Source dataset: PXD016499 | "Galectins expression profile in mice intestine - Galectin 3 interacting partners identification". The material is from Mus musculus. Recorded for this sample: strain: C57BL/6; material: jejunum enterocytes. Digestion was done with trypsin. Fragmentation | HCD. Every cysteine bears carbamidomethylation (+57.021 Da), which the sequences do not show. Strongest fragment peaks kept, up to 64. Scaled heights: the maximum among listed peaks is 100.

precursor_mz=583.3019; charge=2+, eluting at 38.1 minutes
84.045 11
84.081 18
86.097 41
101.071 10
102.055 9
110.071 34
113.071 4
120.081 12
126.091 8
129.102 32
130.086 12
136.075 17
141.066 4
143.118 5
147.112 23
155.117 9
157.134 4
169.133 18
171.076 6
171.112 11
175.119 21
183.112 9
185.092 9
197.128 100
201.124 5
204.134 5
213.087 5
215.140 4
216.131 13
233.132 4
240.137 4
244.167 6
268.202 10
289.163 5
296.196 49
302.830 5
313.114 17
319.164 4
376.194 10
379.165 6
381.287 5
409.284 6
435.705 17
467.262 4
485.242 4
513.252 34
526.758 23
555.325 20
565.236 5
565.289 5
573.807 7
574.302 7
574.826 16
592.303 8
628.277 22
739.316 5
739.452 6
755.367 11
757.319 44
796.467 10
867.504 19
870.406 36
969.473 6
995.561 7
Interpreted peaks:
  197.128 b2
  296.196 b3
  757.319 y6
  86.097 immonium L/I
  870.406 y7
  513.252 y4
  110.071 immonium H
  628.277 y5
  175.119 y1
  169.133 a2
  435.705 y7++
  84.045 immonium E-H2O
  376.194 y3
  268.202 a3
  102.055 immonium E
  379.165 y6++
  969.473 y8
  409.284 b4
  289.163 y2
  739.316 y6-H2O
  381.287 a4
  485.242 y8++
Sequence: (+26)-LGVIEDHSNR (confidence 0.65)
Neutral mass: 1164.589 Da